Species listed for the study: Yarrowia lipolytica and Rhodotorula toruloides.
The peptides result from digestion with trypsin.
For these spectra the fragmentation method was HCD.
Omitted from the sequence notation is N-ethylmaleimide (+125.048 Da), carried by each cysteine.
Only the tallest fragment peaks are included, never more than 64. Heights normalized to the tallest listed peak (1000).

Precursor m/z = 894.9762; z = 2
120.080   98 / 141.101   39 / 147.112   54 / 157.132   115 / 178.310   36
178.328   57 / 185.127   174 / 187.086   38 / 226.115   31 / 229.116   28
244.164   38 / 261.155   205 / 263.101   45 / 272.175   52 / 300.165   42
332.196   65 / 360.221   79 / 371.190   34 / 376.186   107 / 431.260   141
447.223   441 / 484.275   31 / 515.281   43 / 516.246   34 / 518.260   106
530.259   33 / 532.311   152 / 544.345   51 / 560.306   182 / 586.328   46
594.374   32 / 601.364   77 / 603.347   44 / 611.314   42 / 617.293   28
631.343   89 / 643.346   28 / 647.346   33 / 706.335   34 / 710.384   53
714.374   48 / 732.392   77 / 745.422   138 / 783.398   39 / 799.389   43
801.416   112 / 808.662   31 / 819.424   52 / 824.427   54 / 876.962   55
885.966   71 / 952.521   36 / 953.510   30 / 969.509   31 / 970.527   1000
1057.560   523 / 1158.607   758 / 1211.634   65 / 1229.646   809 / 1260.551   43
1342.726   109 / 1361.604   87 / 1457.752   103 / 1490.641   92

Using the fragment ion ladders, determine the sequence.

Precursor: m/z 894.9762; charge: 2+; neutral mass: 1787.938 Da.

y ions in order from the C-terminus, measured from water plus a proton (19.018):
y1 147.112: +128.094 = K
y2 261.155: +114.043 = N
y3 360.221: +99.066 = V
y4 431.260: +71.039 = A
y5 544.345: +113.085 = L/I
y6 601.364: +57.019 = G
y8 745.422: +144.058 = perhaps G + S (order unknown)
y10 970.527: +225.105 = perhaps P + Q (order unknown)
y11 1057.560: +87.033 = S
y12 1158.607: +101.047 = T
y13 1229.646: +71.039 = A
y14 1342.726: +113.080 = L/I
y15 1457.752: +115.026 = D
Beyond the last y ion, up to the whole peptide (MH+): 331.19 = a gap that this step does not resolve

b ions, from the N-terminus, starting at a proton (1.007):
b2 185.127: +184.120 = perhaps A + L/I (order unknown)
b3 332.196: +147.069 = F
b4 447.223: +115.027 = D
b5 560.306: +113.083 = L/I
b6 631.343: +71.037 = A
b7 732.392: +101.049 = T
b8 819.424: +87.032 = S

Partial sequence: <184.120>FDLATS<225.105><144.058>GLAVNK. L is written for L/I.

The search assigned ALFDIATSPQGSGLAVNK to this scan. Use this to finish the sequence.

AL accounts for the 184.120 gap (calc. 184.121).
PQ accounts for the 225.105 gap (calc. 225.111).
GS accounts for the 144.058 gap (calc. 144.053).
Peptide mass: 1787.942 Da (calculated).

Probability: 0.99
Marked peaks: 120.080 [immonium F], 147.112 [y1], 157.132 [a2], 185.127 [b2], 229.116 [internal DI], 261.155 [y2], 263.101 [internal FD], 332.196 [b3], 360.221 [y3], 376.186 [internal LFD], 431.260 [y4], 447.223 [b4], 532.311 [a5], 544.345 [y5], 560.306 [b5], 601.364 [y6], 603.347 [a6], 631.343 [b6], 714.374 [b7-H2O], 732.392 [b7], 745.422 [y8], 801.416 [b8-H2O], 819.424 [b8], 885.966 [precursor-H2O++], 952.521 [y10-H2O], 953.510 [y10-NH3], 970.527 [y10], 1057.560 [y11], 1158.607 [y12], 1211.634 [y13-H2O], 1229.646 [y13], 1342.726 [y14], 1457.752 [y15]